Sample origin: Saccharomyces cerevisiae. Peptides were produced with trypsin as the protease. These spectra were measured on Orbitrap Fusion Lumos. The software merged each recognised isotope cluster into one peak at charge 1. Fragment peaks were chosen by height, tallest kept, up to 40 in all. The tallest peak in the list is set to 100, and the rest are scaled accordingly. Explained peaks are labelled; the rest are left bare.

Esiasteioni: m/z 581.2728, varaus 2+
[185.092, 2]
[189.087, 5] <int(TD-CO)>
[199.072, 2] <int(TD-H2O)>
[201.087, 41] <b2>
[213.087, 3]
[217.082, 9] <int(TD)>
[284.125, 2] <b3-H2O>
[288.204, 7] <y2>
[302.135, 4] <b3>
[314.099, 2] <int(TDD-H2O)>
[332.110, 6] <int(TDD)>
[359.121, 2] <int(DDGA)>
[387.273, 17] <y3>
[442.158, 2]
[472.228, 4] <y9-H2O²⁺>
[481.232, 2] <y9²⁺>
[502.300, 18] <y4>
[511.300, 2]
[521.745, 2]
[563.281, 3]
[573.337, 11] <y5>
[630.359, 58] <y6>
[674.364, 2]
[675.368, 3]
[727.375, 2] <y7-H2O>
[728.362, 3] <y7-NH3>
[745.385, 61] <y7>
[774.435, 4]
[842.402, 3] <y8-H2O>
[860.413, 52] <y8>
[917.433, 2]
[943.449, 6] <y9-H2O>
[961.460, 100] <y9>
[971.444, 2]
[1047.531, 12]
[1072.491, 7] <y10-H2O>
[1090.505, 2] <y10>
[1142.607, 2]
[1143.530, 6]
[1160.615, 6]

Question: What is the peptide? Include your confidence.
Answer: AETDDGADVIR (0.99)

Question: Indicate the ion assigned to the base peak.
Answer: The signal at m/z 961.460 is annotated y9: the last 9 residues (TDDGADVIR), charge 1+.

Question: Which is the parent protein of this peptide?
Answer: Protein transport protein SEC23 (SEC23, P15303), residues 540 to 550.

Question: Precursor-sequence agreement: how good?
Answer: Error +0.1 ppm vs. calculated m/z 581.2727.

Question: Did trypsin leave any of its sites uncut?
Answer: The peptide contains none.